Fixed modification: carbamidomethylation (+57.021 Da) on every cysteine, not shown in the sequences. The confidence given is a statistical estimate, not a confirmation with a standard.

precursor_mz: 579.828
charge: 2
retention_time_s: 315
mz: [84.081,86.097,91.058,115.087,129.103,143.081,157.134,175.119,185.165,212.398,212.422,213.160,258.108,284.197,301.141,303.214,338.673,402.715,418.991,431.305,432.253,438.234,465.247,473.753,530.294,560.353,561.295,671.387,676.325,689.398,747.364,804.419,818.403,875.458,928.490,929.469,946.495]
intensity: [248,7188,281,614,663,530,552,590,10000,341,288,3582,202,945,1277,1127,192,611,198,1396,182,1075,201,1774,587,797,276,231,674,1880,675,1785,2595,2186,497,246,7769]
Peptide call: VLAADEEKRK
ID confidence: 0.50
Next best: VIAADEEKRK 0.50
Mass alone cannot separate the I and L versions.
Precursor neutral mass: 1157.641 Da
Annotation, assuming the first: 84.081 imm. K-NH3, 86.097 imm. L/I, 115.087 internal-AA-CO, 129.103 y1-H2O, 143.081 internal-AA, 185.165 a2, 213.160 b2, 258.108 internal-AAD, 284.197 b3, 303.214 y2, 402.715 y6++, 431.305 y3, 438.234 y7++, 473.753 y8++, 530.294 y9++, 560.353 y4, 671.387 y5-H2O, 689.398 y5, 804.419 y6, 875.458 y7, 928.490 y8-H2O, 929.469 y8-NH3, 946.495 y8

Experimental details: The sample derives from Hyphomicrobium sp. MC8b. Peptides were generated by digestion with trypsin. The experiment used Q Exactive HF as its mass spectrometer.